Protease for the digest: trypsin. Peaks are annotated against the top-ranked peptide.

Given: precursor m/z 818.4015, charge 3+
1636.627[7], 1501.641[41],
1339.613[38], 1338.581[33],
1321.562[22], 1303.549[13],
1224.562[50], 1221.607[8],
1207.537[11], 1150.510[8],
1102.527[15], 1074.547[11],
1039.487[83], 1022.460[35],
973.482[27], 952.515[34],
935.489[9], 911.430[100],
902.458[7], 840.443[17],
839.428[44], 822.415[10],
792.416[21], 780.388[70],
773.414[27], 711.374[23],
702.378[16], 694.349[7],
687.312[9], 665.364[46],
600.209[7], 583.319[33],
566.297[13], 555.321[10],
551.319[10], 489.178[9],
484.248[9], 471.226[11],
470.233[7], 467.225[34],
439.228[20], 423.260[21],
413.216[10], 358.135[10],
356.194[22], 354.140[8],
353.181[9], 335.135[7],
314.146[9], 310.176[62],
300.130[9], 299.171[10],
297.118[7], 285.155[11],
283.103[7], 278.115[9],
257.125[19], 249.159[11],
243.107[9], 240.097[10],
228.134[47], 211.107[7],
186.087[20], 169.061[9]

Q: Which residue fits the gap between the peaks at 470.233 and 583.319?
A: Gap 113.086: leucine or isoleucine (L/I), residue mass 113.084.

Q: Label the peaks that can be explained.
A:
- QG internal, 186.09
- b2-NH3, 211.11
- b2, 228.13
- NQ internal, 243.11
- QQ internal, 257.13
- YN internal, 278.12
- b3, 285.16
- QGI internal, 299.17
- NGQ internal, 300.13
- y2, 310.18
- QGQ internal, 314.15
- YNG internal, 335.14
- NQL internal, 356.19
- DNQ internal, 358.14
- b4, 413.22
- y3, 423.26
- b5, 470.23
- QMDN internal, 489.18
- y4, 551.32
- a6, 555.32
- b6-NH3, 566.30
- b6, 583.32
- y5, 665.36
- b7-NH3, 694.35
- b7, 711.37
- y6, 780.39
- b8-NH3, 822.42
- b8, 839.43
- y7, 911.43
- b9-NH3, 935.49
- b9, 952.52
- y8-NH3, 1022.46
- y8, 1039.49
- y9-NH3, 1150.51
- y10-NH3, 1207.54
- y10, 1224.56

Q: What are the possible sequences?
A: VQGQGIQQLYNGQQMDNQLYK (confidence 0.99)

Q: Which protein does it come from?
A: Uncharacterized protein (SMACR_00508, A0A8S9A3A0), residues 308 to 328.

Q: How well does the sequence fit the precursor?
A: The expected m/z is 818.4008, making the error +0.9 ppm.

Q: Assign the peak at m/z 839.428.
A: The signal at m/z 839.428 corresponds to b8, namely the first 8 residues (VQGQGIQQ), charge 1+.